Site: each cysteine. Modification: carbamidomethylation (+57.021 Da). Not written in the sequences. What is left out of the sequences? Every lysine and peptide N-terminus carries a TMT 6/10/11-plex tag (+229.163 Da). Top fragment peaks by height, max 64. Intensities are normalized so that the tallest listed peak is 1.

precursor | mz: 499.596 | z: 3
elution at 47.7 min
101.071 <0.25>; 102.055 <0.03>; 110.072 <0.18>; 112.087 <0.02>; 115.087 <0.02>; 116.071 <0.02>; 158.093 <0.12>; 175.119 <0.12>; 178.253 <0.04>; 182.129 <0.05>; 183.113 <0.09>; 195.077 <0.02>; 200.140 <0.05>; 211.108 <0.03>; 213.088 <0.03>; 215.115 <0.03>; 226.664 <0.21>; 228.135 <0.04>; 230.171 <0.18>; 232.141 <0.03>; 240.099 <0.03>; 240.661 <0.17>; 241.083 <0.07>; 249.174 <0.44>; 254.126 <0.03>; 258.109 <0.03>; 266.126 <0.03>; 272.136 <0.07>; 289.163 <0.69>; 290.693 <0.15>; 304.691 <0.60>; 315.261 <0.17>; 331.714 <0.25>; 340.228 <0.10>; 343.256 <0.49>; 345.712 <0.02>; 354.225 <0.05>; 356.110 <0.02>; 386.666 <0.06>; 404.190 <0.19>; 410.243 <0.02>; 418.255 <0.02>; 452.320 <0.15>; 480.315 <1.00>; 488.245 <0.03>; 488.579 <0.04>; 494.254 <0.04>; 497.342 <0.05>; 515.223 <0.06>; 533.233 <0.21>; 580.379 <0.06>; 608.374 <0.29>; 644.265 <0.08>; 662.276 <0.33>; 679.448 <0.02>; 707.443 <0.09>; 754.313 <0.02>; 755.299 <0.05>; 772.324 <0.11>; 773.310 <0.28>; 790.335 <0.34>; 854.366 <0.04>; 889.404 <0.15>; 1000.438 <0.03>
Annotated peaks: 175.119 y1, 232.141 y2, 289.163 y3, 404.190 y4, 533.233 y5, 662.276 y6, 790.335 y7, 889.404 y8, 343.256 b1, 480.315 b2, 240.661 b2²⁺, 608.374 b3, 304.691 b3²⁺, 707.443 b4, 354.225 b4²⁺, 418.255 b5²⁺, 158.093 y1-NH3, 215.115 y2-NH3, 272.136 y3-NH3, 515.223 y5-H2O, 644.265 y6-H2O, 772.324 y7-H2O, 773.310 y7-NH3, 386.666 y7-H2O²⁺, 1000.438 y9-NH3, 345.712 b4-NH3²⁺, 315.261 a1, 452.320 a2, 580.379 a3, 679.448 a4, 200.140 QV-CO internal, 228.135 QV internal, 240.099 QE-H2O internal, 258.109 QE internal, 266.126 HQ internal, 101.071 immonium Q, 102.055 immonium E, 110.072 immonium H, 112.087 immonium R-NH3, 230.171 cleaved tag
Best hit: IHQVQEEDGGR
ID confidence: 99%
Modifications: only the fixed ones
Calculated monoisotopic mass: 1495.7582 Da
Matched intensity: 79%
Bonds covered: 10 of 10
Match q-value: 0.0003
From protein: Purine nucleoside phosphorylase (Dhaf_4051, B8FT45)
Position in protein: 85-95
Species: Desulfitobacterium hafniense
Measured neutral mass: 1495.766 Da
Residues the ladder does not order: none

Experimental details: Taxonomy: Desulfitobacterium hafniense DCB-2. The proteins had been digested by trypsin. Instrument: Orbitrap Fusion Lumos, HCD.